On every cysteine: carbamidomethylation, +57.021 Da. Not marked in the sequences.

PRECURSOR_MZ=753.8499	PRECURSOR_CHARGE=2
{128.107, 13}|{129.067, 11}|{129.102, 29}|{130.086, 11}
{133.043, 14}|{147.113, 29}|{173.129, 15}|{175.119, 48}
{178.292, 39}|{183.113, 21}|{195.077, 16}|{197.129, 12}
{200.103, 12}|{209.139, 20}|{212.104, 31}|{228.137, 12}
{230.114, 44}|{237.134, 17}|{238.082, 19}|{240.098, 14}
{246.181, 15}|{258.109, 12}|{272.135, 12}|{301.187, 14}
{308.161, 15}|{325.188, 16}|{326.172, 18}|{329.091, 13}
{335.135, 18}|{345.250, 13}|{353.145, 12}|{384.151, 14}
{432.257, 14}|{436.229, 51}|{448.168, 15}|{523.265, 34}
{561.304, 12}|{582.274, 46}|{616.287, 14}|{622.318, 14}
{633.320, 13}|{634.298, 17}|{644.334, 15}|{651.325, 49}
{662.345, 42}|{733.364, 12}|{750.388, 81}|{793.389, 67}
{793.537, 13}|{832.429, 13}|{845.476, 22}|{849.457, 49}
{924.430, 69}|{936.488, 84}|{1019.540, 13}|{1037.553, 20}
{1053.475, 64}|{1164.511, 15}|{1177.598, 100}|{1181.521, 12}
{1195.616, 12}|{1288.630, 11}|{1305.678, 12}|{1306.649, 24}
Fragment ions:
924.430: y7
793.389: y6
1053.475: y8
175.119: y1
662.345: y5
326.172: b3
1164.511: y9-NH3
308.161: b3-H2O
644.334: y5-H2O
432.257: y3
197.129: a2
561.304: y4
1181.521: y9
Likeliest peptide: [Gln->pyro-Glu]-QLTQEMMTEKER (0.99)
Modified residues: cyclisation to pyroglutamate on the N-terminus
Calculated mass: 1505.6854 Da
Precursor mass error: -0.1 ppm
Intensity explained: 25%
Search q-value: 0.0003
Measured neutral mass: 1505.685 Da
Order not fixed by the main ion series: Q1-T3, K10-E11

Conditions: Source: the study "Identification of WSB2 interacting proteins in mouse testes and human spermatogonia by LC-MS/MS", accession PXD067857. Organisms in this study: Homo sapiens and Mus musculus. Sample details: material: testis lysate; treatment: anti-WSB2 pull-down. Digestion of the proteins employed trypsin. Instrument used: Orbitrap Fusion Lumos. Charge deconvolution was applied to those fragments whose charge was readable.